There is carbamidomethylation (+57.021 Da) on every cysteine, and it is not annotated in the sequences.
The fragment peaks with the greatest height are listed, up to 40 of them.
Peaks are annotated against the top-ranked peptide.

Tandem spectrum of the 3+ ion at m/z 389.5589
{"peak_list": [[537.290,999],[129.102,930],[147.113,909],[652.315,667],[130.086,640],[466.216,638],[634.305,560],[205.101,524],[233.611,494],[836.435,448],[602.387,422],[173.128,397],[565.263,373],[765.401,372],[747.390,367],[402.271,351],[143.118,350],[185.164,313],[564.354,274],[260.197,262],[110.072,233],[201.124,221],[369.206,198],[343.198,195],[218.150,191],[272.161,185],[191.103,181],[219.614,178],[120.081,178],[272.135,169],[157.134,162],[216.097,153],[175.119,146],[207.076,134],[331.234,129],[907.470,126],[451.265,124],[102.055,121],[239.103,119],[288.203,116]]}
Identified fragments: y_1 +K (147.113) | y_2 +L (260.197) | y_3 +A (331.234) | y_4 +A (402.271) | y_6 +SL (602.387) | b_2 +DR (272.135) | b_3^2+ +H (205.101) | b_4 +G (466.216) | b_4^2+ (233.611) | b_6 +VS (652.315) | b_7 +L (765.401) | b_8 +A (836.435) | b_9 +A (907.470) | y_1-18 (129.102) | y_1-17 (130.086) | b_6-18 (634.305) | b_7-18 (747.390) | internal-SL-28 (173.128) | internal-SL (201.124) | internal-SLA (272.161) | internal-SLAA (343.198) | Imm-H (110.072)
Top hit: DRHGVSLAALK
Est. probability: 0.99
Chemical formula: C50H87N17O15; Calculated monoisotopic mass: 1165.6568 Da; Explained intensity: 68%; Backbone bonds with an ion: 9 of 10; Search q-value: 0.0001; Species: Danio rerio; Precursor neutral mass: 1165.655 Da

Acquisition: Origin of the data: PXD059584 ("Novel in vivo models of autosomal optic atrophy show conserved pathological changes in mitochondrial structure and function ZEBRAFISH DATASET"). Species of origin: Danio rerio. The digesting enzyme was trypsin. Which instrument? Q Exactive. Multiply charged fragments may be listed at their singly charged m/z, since the data were charge-deconvoluted.